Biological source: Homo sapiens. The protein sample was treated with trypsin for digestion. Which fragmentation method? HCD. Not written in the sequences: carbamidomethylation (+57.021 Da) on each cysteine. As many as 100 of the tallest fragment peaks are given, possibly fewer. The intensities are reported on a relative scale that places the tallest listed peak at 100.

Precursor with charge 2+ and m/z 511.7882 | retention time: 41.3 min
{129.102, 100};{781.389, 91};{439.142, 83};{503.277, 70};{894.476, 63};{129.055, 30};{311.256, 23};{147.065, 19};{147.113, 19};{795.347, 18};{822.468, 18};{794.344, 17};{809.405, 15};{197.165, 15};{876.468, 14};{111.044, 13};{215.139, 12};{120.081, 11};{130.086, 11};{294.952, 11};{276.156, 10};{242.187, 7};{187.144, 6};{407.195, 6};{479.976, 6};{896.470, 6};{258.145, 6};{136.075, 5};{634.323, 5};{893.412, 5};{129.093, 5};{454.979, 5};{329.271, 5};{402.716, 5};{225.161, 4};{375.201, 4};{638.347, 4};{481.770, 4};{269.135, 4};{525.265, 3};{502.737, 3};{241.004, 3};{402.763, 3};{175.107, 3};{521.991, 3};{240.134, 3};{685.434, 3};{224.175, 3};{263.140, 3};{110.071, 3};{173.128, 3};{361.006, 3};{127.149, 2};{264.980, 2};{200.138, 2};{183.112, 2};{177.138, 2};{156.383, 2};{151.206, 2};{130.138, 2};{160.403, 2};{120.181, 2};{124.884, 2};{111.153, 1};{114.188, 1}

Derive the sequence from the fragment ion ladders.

In neutral form, the 2+ precursor at m/z 511.7882 has a mass of 1021.562 Da.

y series from the C-terminal end, starting value H2O + H+ (19.018):
y1 147.113: +128.095 = K
y2 276.156: +129.043 = E
y3 407.195: +131.039 = M
y5 634.323: +227.128 = a gap consistent with A + R, or L/I + N, or Q + V
y6 781.389: +147.066 = F
y7 894.476: +113.087 = L/I
Last y -> MH+ (whole peptide): 128.09 = K

Beginning at a proton (1.007), read the b ions from the N-terminus:
b2 242.187: +241.180 = a gap consistent with K + L/I
b? 876.468: +634.281 = a stretch of undetermined residues
MH+ minus water minus the last b ion: 128.09 = K

Putting the steps together: KLF<227.128>MEK. This is not a full sequence. L stands for leucine or isoleucine, which have the same mass.

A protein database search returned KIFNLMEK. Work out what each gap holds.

227.128 = NL (calculated 227.127)
Calculated mass 1021.563 Da; observed 1021.562 Da.

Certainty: secure
Ions assigned: 129.102 [y1-H2O], 781.389 [y6], 503.277 [precursor-NH3++], 894.476 [y7], 147.113 [y1], 876.468 [b7], 120.081 [imm F], 130.086 [y1-NH3], 276.156 [y2], 242.187 [b2], 407.195 [y3], 258.145 [y2-H2O], 634.323 [y5], 225.161 [b2-NH3], 375.201 [int. IFN], 224.175 [b2-H2O]